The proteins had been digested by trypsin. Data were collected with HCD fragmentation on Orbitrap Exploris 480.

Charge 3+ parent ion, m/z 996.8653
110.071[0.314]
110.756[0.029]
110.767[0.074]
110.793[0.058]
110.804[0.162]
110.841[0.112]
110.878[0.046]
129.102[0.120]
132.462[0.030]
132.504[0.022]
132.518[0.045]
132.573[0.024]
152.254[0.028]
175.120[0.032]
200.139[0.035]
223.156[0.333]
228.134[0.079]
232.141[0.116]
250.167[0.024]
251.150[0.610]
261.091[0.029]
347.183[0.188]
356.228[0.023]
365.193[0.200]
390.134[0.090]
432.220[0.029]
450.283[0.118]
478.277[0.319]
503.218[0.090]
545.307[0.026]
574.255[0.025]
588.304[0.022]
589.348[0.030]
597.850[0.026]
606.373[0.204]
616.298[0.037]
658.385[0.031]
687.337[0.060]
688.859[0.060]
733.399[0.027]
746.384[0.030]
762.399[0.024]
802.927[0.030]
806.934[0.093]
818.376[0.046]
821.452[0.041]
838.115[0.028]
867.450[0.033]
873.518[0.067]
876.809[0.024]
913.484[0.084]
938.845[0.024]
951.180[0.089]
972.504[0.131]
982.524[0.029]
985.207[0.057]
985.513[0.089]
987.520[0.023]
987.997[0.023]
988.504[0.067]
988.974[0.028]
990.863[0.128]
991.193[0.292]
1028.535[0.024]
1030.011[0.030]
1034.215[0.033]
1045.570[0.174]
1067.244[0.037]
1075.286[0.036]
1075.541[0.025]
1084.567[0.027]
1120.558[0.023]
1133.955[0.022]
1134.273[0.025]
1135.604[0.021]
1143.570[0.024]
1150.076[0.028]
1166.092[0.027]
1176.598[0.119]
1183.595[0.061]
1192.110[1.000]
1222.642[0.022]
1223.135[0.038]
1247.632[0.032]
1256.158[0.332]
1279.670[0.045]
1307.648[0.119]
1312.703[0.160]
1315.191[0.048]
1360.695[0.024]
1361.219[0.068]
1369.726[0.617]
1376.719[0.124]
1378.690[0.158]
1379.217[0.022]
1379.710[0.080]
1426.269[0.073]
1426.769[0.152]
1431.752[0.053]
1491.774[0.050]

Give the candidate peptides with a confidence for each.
{"HLNIKPQVDRYTFPSGNSLYLLAEGR": "very high, 99%"}

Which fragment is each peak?
- Imm-H, 110.071
- y1, 175.120
- int LN-28, 200.139
- a2, 223.156
- int LN, 228.134
- y2, 232.141
- b2, 251.150
- b3-18, 347.183
- int NIK, 356.228
- b3, 365.193
- y4, 432.220
- a4, 450.283
- b4, 478.277
- y5, 545.307
- y11-17(2+), 588.304
- b5-17, 589.348
- b5, 606.373
- y6, 658.385
- y13(2+), 688.859
- b12(2+), 733.399
- y14(2+), 762.399
- b13(2+), 806.934
- y7, 821.452
- y24(3+), 913.484
- y25(3+), 951.180
- y17(2+), 972.504
- prec-18(3+), 990.863
- prec-17(3+), 991.193
- b9-17, 1028.535
- y18(2+), 1030.011
- b9, 1045.570
- b19(2+), 1084.567
- y10, 1135.604
- y20(2+), 1143.570
- b20(2+), 1166.092
- y21-17(2+), 1183.595
- y21(2+), 1192.110
- b21(2+), 1222.642
- b21(2+) iso1, 1223.135
- y22-17(2+), 1247.632
- y22(2+), 1256.158
- y12, 1279.670
- y23(2+), 1312.703
- y24-18(2+), 1360.695
- y24-17(2+), 1361.219
- y24(2+), 1369.726
- y13, 1376.719
- b24(2+), 1379.217
- y25(2+), 1426.269
- y25(2+) iso1, 1426.769
Probably co-isolated: MEELLAMMGDGTQKAQLK [z=2] - b2 261.091, b3 390.134, b4 503.218, b5 616.298, b6 687.337, b7 818.376, y8 873.518, y11 1176.598, y12 1307.648, y13 1378.690, y14 1491.774